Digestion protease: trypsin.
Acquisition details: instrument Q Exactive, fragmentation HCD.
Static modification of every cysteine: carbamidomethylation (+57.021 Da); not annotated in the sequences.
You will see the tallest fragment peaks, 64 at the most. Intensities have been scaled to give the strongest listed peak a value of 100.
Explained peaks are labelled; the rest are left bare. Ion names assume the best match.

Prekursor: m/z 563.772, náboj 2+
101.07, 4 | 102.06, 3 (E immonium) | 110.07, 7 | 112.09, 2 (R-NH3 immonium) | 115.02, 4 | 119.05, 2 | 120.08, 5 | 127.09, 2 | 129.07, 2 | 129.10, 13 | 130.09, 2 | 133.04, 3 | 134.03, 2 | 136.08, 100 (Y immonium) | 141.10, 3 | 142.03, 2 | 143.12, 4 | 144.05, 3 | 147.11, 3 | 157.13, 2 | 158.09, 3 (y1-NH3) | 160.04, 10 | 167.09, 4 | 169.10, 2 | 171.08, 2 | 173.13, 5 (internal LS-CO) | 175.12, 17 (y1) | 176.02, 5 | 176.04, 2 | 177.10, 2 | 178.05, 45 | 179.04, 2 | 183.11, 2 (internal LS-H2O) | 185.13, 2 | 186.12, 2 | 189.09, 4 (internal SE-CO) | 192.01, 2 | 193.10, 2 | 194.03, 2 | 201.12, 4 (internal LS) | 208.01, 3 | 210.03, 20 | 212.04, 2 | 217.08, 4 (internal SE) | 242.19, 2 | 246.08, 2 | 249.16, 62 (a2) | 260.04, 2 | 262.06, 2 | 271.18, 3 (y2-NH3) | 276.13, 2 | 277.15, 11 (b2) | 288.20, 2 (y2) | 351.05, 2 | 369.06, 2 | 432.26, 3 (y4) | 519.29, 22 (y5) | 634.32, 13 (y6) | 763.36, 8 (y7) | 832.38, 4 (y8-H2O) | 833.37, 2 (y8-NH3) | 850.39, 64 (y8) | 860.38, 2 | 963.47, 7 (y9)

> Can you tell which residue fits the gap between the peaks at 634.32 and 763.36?
The peaks are 129.04 apart, matching glutamate (E) with residue mass 129.04.

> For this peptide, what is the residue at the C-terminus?
R = arginine.

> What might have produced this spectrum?
YLSEDSGSLR [0.99]

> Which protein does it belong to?
CUB domain-containing protein (BOX15_Mlig033186g2, A0A267H3Z2), residues 1534 to 1543 (other genes whose proteins hold it: 6).

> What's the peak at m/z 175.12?
You are looking at y1 at m/z 175.12, which corresponds to the last residue (R), charge 1+.

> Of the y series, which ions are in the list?
y1, y2, y4, y5, y6, y7, y8 and y9.

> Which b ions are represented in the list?
b2.